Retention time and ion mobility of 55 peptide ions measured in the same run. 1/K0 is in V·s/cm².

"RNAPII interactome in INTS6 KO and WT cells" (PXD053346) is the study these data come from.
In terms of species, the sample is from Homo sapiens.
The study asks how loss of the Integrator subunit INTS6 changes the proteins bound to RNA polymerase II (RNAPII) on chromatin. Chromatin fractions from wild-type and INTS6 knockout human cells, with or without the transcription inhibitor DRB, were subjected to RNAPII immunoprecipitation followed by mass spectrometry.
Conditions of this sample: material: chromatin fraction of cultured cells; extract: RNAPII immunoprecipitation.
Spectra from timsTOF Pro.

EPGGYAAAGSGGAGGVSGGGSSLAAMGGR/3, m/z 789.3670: 21.0 min, 1/K0 1.061
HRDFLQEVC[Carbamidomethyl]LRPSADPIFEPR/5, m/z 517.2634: 29.5 min, 1/K0 0.852
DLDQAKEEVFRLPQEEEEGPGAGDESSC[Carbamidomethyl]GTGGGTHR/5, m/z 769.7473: 24.7 min, 1/K0 0.968
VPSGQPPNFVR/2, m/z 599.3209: 17.9 min, 1/K0 0.865
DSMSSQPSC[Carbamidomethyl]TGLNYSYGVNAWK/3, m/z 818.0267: 29.3 min, 1/K0 0.971
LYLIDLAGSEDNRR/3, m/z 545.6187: 29.0 min, 1/K0 0.825
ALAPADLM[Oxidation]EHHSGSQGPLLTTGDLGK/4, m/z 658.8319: 23.6 min, 1/K0 0.900
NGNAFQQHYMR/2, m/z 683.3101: 13.5 min, 1/K0 0.958
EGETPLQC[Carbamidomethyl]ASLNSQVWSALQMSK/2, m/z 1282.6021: 39.5 min, 1/K0 1.299
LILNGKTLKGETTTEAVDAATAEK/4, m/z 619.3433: 21.5 min, 1/K0 0.945
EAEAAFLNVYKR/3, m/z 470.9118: 23.0 min, 1/K0 0.794
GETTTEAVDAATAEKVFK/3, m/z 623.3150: 23.3 min, 1/K0 0.878
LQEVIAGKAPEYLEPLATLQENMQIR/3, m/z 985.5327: 40.6 min, 1/K0 1.015
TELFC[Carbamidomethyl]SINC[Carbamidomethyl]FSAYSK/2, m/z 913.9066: 32.8 min, 1/K0 1.084
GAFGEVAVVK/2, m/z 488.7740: 21.3 min, 1/K0 0.823
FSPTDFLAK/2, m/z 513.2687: 31.5 min, 1/K0 0.821
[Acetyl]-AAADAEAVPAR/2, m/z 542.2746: 16.2 min, 1/K0 0.891
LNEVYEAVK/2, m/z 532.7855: 16.8 min, 1/K0 0.872
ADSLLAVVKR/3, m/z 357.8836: 21.3 min, 1/K0 0.697
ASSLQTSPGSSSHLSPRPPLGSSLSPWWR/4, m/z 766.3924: 29.7 min, 1/K0 0.926
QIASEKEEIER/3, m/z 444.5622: 9.5 min, 1/K0 0.757
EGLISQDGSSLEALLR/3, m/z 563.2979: 38.2 min, 1/K0 0.837
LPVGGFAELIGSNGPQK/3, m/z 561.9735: 34.7 min, 1/K0 0.848
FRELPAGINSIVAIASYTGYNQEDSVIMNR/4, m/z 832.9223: 42.0 min, 1/K0 0.940
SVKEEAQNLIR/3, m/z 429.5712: 16.4 min, 1/K0 0.761
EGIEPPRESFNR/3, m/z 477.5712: 15.7 min, 1/K0 0.768
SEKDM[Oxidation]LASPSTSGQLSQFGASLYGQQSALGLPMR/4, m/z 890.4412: 35.6 min, 1/K0 1.027
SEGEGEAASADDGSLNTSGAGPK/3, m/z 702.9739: 12.9 min, 1/K0 0.910
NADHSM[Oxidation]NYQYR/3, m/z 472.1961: 7.6 min, 1/K0 0.742
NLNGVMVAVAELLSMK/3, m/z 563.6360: 43.0 min, 1/K0 0.879
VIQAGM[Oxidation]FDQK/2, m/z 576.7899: 15.3 min, 1/K0 0.869
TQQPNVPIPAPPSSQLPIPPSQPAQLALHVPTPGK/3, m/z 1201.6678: 37.1 min, 1/K0 1.140
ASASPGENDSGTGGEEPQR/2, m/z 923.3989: 7.7 min, 1/K0 1.024
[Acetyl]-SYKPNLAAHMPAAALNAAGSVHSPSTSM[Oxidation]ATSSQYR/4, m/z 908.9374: 25.8 min, 1/K0 1.000
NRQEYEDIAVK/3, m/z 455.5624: 13.4 min, 1/K0 0.724
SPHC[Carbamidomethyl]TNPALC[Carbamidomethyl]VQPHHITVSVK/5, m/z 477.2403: 16.5 min, 1/K0 0.805
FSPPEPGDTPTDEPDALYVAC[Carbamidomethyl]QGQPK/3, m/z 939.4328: 28.7 min, 1/K0 1.076
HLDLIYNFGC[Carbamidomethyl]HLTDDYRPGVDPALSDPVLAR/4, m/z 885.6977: 36.1 min, 1/K0 0.983
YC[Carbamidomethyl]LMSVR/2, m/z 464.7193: 20.5 min, 1/K0 0.804
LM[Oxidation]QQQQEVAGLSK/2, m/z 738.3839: 13.7 min, 1/K0 0.952
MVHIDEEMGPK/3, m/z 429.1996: 16.4 min, 1/K0 0.738
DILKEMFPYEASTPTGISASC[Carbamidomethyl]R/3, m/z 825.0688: 35.0 min, 1/K0 0.911
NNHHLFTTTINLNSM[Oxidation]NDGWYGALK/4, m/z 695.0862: 29.7 min, 1/K0 0.947
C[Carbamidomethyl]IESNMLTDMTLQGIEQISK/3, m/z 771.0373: 42.6 min, 1/K0 0.969
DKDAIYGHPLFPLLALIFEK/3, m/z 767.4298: 42.9 min, 1/K0 0.940
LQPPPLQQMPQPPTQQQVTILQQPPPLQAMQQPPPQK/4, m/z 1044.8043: 37.7 min, 1/K0 0.946
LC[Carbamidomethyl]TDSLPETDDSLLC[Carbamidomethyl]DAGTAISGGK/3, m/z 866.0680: 34.8 min, 1/K0 1.023
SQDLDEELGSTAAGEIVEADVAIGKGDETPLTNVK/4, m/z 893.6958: 39.3 min, 1/K0 1.085
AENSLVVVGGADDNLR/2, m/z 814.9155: 24.1 min, 1/K0 1.005
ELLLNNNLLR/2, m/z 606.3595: 31.3 min, 1/K0 0.894
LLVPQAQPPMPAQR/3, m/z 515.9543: 24.8 min, 1/K0 0.752
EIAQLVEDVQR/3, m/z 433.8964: 26.2 min, 1/K0 0.747
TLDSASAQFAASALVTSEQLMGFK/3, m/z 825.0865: 42.8 min, 1/K0 1.084
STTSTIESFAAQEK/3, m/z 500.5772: 22.6 min, 1/K0 0.815
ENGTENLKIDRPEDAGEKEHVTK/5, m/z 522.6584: 11.4 min, 1/K0 0.834